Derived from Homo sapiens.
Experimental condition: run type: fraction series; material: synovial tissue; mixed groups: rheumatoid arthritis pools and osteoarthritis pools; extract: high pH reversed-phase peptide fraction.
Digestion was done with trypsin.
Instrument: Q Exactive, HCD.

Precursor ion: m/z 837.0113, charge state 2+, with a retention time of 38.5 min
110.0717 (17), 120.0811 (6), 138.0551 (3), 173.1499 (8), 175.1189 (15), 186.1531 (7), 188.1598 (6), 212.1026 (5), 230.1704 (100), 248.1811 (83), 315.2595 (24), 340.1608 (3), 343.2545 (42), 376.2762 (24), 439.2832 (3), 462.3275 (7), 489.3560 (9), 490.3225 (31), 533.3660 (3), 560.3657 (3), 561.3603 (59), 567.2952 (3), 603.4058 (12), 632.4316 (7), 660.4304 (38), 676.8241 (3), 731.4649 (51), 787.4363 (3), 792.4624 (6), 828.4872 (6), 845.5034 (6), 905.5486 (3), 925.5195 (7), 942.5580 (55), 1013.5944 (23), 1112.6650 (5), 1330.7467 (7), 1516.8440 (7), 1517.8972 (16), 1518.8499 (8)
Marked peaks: 230.17 (whole tag) | 561.36 (b3) | 942.56 (b7) | 731.46 (b5) | 343.25 (b1) | 660.43 (b4) | 490.32 (b2) | 376.28 (y1) | 315.26 (a1) | 1013.59 (y7) | 603.41 (y3) | 489.36 (y2) | 462.33 (a2) | 632.43 (a4) | 120.08 (immonium F) | 845.50 (y5) | 212.10 (int PN) | 1112.67 (y8) | 533.37 (a3) | 340.16 (int PNQ)
Call: (tmt)-LFAVAPNQNLK(tmt)
Certainty: almost certain
Elemental formula: C72[13C]8H131N17[15N]2O19
Calculated mass: 1672.0078 Da
Intensity explained: 70%
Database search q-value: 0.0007
From protein: Collagen alpha-2(VI) chain (COL6A2, P12110)
Taxon: Homo sapiens
Precursor neutral mass: 1672.008 Da